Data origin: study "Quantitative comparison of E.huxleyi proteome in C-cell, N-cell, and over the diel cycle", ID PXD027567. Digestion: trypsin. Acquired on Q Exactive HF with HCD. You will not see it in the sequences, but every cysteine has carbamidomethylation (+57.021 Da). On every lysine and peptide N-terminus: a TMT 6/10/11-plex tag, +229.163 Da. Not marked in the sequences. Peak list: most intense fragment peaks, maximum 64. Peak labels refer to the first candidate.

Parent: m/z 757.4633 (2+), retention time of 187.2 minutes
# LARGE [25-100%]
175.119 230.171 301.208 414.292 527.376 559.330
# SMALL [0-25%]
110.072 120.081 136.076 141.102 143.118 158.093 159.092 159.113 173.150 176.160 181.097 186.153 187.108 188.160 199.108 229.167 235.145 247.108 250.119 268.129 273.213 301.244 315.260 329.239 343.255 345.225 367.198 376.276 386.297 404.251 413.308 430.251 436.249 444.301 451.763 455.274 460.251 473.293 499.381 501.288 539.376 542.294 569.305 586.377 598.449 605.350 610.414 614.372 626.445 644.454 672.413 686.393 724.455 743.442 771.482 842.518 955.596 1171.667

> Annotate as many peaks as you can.
- y1 +R, 175.119
- y7, 743.442
- y11, 1171.667
- b1 +L, 343.255
- b2 +T, 444.301
- b3 +D, 559.330
- b4 +I, 672.413
- b5 +V, 771.482
- b6 +A, 842.518
- b7 +I, 955.596
- y1-NH3, 158.093
- y5-NH3, 542.294
- a1, 315.260
- intact tag, 230.171

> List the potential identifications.
- LTDIVAIPTSVR - 99%

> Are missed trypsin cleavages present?
No missed cleavages.

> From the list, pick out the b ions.
b1, b2, b3, b4, b5, b6 and b7.

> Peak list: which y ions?
y1, y7 and y11.